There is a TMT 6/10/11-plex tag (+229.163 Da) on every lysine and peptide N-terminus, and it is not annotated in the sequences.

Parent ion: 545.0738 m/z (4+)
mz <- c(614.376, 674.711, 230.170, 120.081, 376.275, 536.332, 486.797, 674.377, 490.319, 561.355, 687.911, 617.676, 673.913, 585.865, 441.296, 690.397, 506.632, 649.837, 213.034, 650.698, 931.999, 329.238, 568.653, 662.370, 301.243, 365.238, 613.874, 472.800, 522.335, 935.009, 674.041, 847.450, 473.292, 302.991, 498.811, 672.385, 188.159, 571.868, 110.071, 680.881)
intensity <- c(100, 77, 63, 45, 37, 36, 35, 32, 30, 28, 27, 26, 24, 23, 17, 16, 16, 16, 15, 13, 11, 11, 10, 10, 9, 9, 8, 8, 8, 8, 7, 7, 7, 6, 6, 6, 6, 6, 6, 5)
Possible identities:
#1 KQQEVVGFLEANK [0.99]
Modified residues: only the fixed ones
Theoretical neutral mass: 2176.2824 Da
Precursor error: -7.5 ppm
Share of listed intensity explained: 55%
From protein: SH3 domain binding glutamate rich protein (SH3BGR, A0A9L0SX28)
Species: Equus caballus
Order taken from the database: K1-E4
Annotation: 376.275 is y(1), 490.319 is y(2), 561.355 is y(3), 690.397 is y(4), 486.797 is b(4)^2, 536.332 is b(5)^2, 585.865 is b(6)^2, 614.376 is b(7)^2, 687.911 is b(8)^2, 473.292 is y(2)-NH3, 672.385 is y(4)-H2O, 120.081 is Imm-F, 230.170 is tag ion

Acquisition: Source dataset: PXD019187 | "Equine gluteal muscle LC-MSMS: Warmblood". This one is from Equus caballus. The peptides result from digestion with trypsin. Measurements were performed with Q Exactive HF as the instrument.